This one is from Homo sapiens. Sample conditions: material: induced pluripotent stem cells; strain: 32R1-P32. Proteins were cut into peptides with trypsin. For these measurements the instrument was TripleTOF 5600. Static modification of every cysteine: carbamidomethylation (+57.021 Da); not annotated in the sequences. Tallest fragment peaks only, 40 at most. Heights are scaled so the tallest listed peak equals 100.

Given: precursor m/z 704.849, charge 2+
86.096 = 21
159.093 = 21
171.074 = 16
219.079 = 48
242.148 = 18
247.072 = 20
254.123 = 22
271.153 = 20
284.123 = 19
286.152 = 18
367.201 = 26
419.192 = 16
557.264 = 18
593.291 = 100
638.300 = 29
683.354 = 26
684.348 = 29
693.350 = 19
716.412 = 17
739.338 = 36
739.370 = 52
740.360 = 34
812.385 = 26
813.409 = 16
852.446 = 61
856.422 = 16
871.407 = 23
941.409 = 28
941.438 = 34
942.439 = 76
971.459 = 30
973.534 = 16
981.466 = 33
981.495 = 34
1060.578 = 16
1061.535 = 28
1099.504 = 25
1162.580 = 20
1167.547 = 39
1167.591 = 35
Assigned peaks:
852.446 → y8
739.370 → y7
1167.547 → y10
981.495 → y9
86.096 → L/I immonium
159.093 → W immonium
557.264 → b5
242.148 → b3
Proposed peptide: AAVWEITGAEFSK
ID confidence: 90%
Formula: C65H97N15O20 | Calculated mass: 1407.7034 Da | Bonds covered: 4 of 12 | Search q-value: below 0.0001 | Protein's organism: Homo sapiens | Measured neutral mass: 1407.683 Da | Order not fixed by the main ion series: A1-V3, T7-K13